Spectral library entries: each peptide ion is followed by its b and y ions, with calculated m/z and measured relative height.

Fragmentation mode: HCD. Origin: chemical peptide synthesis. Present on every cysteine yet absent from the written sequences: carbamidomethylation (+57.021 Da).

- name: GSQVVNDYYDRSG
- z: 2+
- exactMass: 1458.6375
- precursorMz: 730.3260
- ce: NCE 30
m/z|интенсивность|отнесение
145.061|0.05|b2
273.119|0.55|b3
319.172|0.17|y3
372.188|0.49|b4
434.199|0.12|y4
471.256|0.10|b5
597.263|0.27|y5
649.294|0.10|b11^2
760.326|0.35|y6
875.353|0.29|y7
989.396|1.00|y8
1088.464|0.98|y9
1187.533|0.38|y10
//

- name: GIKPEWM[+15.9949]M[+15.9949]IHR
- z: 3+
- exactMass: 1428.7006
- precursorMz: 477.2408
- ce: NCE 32
m/z|интенсивность|отнесение
156.593|0.06|y2^2
171.113|0.13|b2
175.119|1.00|y1
286.652|0.09|y4^2
312.178|0.77|y2
356.195|0.04|b6^2
360.170|0.02|y5^2
396.261|0.15|b4
425.262|0.47|y3
429.713|0.04|b7^2
453.210|0.15|y6^2
517.731|0.06|y7^2
566.257|0.81|y8^2
572.297|0.43|y4
628.302|0.04|b10^2
630.305|0.36|y9^2
711.382|0.21|b6
719.333|0.15|y5
858.418|0.04|b7
905.412|0.19|y6
1005.453|0.04|b8
1034.455|0.11|y7
//

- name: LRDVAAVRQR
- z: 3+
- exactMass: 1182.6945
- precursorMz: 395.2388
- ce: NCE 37
m/z|интенсивность|отнесение
175.119|0.71|y1
193.113|0.08|b3^2
230.143|0.03|y3^2
242.648|0.02|b4^2
270.192|0.15|b2
278.166|0.02|b5^2
279.677|0.07|y4^2
303.178|0.41|y2
315.196|0.08|y5^2
350.714|0.27|y6^2
385.219|1.00|b3
400.248|1.00|y7^2
441.269|0.22|b8^2
457.762|0.89|y8^2
459.279|0.05|y3
484.288|0.67|b4
505.299|0.05|b9^2
555.325|0.70|b5
558.347|0.03|y4
626.362|0.52|b6
629.384|0.05|y5
700.421|0.06|y6
725.430|0.07|b7
914.517|0.01|y8
//

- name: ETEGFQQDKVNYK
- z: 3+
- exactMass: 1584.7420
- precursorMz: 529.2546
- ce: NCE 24
m/z|интенсивность|отнесение
147.113|0.01|y1
231.098|0.04|b2
310.176|0.01|y2
326.195|0.01|y5^2
383.708|0.04|y6^2
424.219|0.02|y3
447.738|0.09|y7^2
511.767|0.33|y8^2
523.287|0.02|y4
585.301|0.21|y9^2
613.812|1.00|y10^2
651.382|0.02|y5
678.333|0.43|y11^2
728.857|0.06|y12^2
766.409|0.01|y6
894.468|0.01|y7
//

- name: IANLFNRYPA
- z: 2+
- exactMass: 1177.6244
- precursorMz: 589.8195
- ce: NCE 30
m/z|интенсивность|отнесение
185.128|0.34|b2
187.108|0.66|y2
299.171|0.53|b3
350.171|0.07|y3
412.255|0.05|b4
440.737|0.03|y7^2
506.272|0.09|y4
620.315|0.35|y5
767.383|1.00|y6
829.468|0.19|b7
880.468|0.24|y7
992.531|0.27|b8
994.510|0.48|y8
1065.548|0.24|y9
//

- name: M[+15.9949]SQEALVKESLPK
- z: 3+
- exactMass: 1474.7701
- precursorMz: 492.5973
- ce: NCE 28
m/z|интенсивность|отнесение
147.113|0.15|y1
235.075|0.17|b2
244.166|0.71|y2
351.213|0.32|y6^2
363.133|0.05|b3
400.747|0.20|y7^2
444.282|0.12|y4
457.289|0.32|y8^2
492.808|0.59|y9^2
557.329|0.68|y10^2
560.271|0.05|b10^2
563.213|0.12|b5
573.324|0.34|y5
621.359|0.56|y11^2
664.875|1.00|y12^2
676.297|0.05|b6
701.419|0.41|y6
800.488|0.22|y7
913.572|0.10|y8
984.609|0.05|y9
1113.651|0.05|y10
//

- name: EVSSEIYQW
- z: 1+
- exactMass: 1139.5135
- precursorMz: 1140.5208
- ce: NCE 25
m/z|интенсивность|отнесение
205.097|0.02|y1
229.118|0.05|b2
333.156|0.32|y2
403.182|0.09|b4
496.219|0.59|y3
532.225|0.91|b5
609.303|0.26|y4
645.309|1.00|b6
738.346|0.04|y5
808.372|0.50|b7
912.410|0.05|y7
936.431|0.36|b8
//

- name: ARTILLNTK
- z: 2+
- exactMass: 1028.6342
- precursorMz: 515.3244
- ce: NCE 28
m/z|интенсивность|отнесение
147.113|0.53|y1
228.146|0.06|b2
248.160|0.60|y2
329.193|0.03|b3
334.726|0.04|b6^2
362.203|0.28|y3
391.748|0.05|b7^2
442.277|0.24|b4
475.287|0.16|y4
479.806|0.03|y8^2
555.361|0.55|b5
588.372|0.10|y5
668.445|0.79|b6
701.456|0.05|y6
782.488|1.00|b7
802.503|0.17|y7
883.536|0.44|b8
//

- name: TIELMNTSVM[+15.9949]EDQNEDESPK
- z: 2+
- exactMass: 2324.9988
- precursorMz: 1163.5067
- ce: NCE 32
m/z|интенсивность|отнесение
147.113|0.05|y1
215.139|0.63|b2
244.166|0.38|y2
331.198|0.31|y3
344.182|1.00|b3
457.266|0.49|b4
460.240|0.22|y4
575.267|0.18|y5
588.306|0.07|b5
704.310|0.15|y6
803.397|0.06|b7
818.353|0.19|y7
946.411|0.23|y8
991.919|0.03|y17^2
1061.438|0.29|y9
1190.481|0.33|y10
1337.516|0.42|y11
1436.585|0.13|y12
1523.617|0.27|y13
1624.664|0.16|y14
1738.707|0.21|y15
1869.748|0.10|y16
//